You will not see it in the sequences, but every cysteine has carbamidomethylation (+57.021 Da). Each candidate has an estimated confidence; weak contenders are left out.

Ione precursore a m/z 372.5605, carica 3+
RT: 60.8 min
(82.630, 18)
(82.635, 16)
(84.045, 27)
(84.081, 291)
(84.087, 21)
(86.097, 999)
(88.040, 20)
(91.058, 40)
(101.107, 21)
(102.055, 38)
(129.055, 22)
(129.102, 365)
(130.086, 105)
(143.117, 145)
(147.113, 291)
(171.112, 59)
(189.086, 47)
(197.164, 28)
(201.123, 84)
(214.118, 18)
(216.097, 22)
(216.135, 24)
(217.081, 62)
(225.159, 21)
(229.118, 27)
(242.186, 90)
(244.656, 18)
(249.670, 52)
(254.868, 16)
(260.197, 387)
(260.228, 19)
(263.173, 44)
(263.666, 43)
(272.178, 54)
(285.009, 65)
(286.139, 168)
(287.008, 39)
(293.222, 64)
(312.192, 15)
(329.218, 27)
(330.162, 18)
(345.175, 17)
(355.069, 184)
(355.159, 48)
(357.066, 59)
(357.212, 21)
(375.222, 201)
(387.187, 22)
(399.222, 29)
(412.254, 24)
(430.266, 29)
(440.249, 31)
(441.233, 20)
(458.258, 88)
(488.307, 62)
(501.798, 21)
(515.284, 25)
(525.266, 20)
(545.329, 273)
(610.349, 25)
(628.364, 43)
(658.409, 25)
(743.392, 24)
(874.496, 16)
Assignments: y1 = 147.11, y2 = 260.20, y3 = 375.22, y4 = 488.31, y4++ = 244.66, y5 = 545.33, y6 = 658.41, y8 = 874.50, y9++ = 501.80, b2 = 242.19, b3 = 329.22, b4 = 458.26, b6 = 628.36, y1-H2O = 129.10, y1-NH3 = 130.09, y3-H2O = 357.21, b2-NH3 = 225.16, b3-NH3 = 312.19, b4-H2O = 440.25, b4-NH3 = 441.23, b6-H2O = 610.35, a4 = 430.27, internal LG-CO = 143.12, internal LG = 171.11, internal SE-CO = 189.09, internal ID-CO = 201.12, internal KS = 216.14, internal SE = 217.08, internal ID = 229.12, internal GID = 286.14, internal KSE = 345.18, internal SELG = 387.19, internal LGID = 399.22, imm(E-H2O) = 84.05, imm(K-NH3) = 84.08, imm(L/I) = 86.10, imm(D) = 88.04, imm(K) = 101.11, imm(E) = 102.06
Matches:
1. LKSELGIDIK (almost certain, 99%)
Modified residues: none; Elemental formula: C50H90N12O16; Monoisotopic mass: 1114.6598 Da; Explained intensity: 81%; Bond coverage: 9 of 9; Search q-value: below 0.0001; Source protein: Dipeptide ABC transporter (Dipeptide-binding lipoprotein) (BATR1942_04165, A0ABM5LVM4); Location: 409-418; Protein's organism: Bacillus atrophaeus; Residues whose order the peaks leave open: none

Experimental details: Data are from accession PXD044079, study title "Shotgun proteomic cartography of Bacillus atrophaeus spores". The sample was sourced from Bacillus atrophaeus ATCC 9372. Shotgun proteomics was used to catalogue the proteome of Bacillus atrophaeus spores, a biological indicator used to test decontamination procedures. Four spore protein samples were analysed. Protein cleavage by trypsin. The mass spectrometer was Q Exactive HF.